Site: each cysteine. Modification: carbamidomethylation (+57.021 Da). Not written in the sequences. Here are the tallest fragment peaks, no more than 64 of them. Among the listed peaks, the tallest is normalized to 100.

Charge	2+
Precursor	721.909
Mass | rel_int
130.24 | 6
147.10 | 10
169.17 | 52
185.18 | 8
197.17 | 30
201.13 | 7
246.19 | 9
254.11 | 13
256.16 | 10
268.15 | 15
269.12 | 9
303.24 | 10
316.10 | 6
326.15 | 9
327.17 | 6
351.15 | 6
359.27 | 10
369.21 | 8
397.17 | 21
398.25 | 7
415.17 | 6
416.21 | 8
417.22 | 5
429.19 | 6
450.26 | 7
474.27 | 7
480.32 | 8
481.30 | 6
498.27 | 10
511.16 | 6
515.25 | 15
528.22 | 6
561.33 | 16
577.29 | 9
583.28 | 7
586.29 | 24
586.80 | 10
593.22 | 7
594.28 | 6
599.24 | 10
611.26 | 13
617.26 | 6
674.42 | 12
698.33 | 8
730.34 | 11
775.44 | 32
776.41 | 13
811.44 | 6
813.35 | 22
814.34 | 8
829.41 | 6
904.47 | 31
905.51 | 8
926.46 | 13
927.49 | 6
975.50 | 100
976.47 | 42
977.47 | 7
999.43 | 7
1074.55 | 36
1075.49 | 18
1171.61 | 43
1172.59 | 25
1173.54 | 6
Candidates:
  ASLPVAETLSDLVK (99%)
Formula: C64H111N15O22 | Share of listed intensity explained: 53% | Cleavages seen: 11 of 13 | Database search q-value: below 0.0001 | Observed mass: 1441.803 Da
What each peak is:
- y1, 147.10
- y2, 246.19
- b3-H2O, 254.11
- b4-H2O, 351.15
- y3, 359.27
- b4, 369.21
- b5-H2O, 450.26
- y4, 474.27
- y5, 561.33
- y11-H2O++, 577.29
- y11++, 586.29
- y6, 674.42
- y7, 775.44
- y7 M+1, 776.41
- y8, 904.47
- y8 M+1, 905.51
- y9, 975.50
- y9 M+1, 976.47
- y10, 1074.55
- y10 M+1, 1075.49
- y11, 1171.61
- y11 M+1, 1172.59

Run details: Sampled organism(s): Trichodesmium erythraeum IMS101. Sample conditions: strain: IMS101. Proteolytic enzyme: trypsin. Instrument for these spectra: Orbitrap Fusion. Expect fragment mass errors of up to 0.5 m/z.